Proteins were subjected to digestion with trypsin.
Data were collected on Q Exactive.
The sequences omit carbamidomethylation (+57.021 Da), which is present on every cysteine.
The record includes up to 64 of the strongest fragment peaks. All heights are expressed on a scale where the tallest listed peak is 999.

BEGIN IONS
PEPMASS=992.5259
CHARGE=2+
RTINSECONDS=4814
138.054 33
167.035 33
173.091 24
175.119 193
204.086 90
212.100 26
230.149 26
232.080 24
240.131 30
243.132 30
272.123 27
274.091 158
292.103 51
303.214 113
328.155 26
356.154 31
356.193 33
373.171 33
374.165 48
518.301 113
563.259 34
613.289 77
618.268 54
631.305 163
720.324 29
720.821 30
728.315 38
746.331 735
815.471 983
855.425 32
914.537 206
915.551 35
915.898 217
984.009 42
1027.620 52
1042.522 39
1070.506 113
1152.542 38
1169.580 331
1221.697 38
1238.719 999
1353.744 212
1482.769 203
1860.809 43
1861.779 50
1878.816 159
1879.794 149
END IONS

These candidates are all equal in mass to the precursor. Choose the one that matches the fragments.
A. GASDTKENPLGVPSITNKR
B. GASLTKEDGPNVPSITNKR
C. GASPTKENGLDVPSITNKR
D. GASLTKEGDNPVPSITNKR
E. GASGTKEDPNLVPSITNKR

Choose E, GASGTKEDPNLVPSITNKR. Matched b and y fragment ions: 7 for A, 7 for B, 7 for C, 7 for D and 14 for E.

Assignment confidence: 0.99
Identified fragments:
mz,ion
1238.719,y11
815.471,y7
746.331,b8
1169.580,b12
1353.744,y12
914.537,y8
1482.769,y13
175.119,y1
631.305,b7
303.214,y2
518.301,y4
1070.506,b11
613.289,b7-18
1027.620,y9
374.165,b5
984.009,parent-17^2+
728.315,b8-18
1152.542,b12-17
1221.697,y11-17
373.171,internal KED
356.154,b5-18
230.149,internal TK